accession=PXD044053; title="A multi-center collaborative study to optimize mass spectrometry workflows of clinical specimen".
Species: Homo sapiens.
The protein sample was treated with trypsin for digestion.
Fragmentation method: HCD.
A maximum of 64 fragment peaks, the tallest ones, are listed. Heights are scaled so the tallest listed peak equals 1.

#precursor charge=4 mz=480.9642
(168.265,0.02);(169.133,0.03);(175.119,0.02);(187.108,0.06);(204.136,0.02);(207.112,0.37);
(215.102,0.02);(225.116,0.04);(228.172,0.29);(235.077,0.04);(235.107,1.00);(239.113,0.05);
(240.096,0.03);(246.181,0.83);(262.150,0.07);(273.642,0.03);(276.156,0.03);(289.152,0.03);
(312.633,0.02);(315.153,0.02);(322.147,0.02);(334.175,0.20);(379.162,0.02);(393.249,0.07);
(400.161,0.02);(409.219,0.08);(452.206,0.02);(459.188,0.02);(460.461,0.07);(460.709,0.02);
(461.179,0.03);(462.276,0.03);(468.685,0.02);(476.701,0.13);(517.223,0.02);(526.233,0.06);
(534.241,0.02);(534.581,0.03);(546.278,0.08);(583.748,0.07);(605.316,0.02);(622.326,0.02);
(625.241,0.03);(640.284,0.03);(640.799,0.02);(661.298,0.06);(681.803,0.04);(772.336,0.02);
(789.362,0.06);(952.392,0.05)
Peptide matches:
- QQTHM[Oxidation]LDVM[Dioxidation]QDHFSR [0.85]
Mods: oxidation on M5 and dioxidation on M9
Error: +1.2 ppm
Backbone bonds with an ion: 10 of 14
Protein match: Clusterin (CLU, P10909)
Species: Homo sapiens
Observed mass: 1919.828 Da
Order not fixed by the main ion series: Q1-M5
Assignments: 175.119 is y1, 262.150 is y2, 409.219 is y3, 546.278 is y4, 273.642 is y4(2+), 661.298 is y5, 789.362 is y6, 952.392 is y7, 476.701 is y7(2+), 526.233 is y8(2+), 583.748 is y9(2+), 640.284 is y10(2+), 322.147 is y5-H2O(2+), 772.336 is y6-NH3, 517.223 is y8-H2O(2+), 239.113 is b2-H2O, 240.096 is b2-NH3, 625.241 is b5-NH3, 312.633 is b5-H2O(2+), 400.161 is internal DHF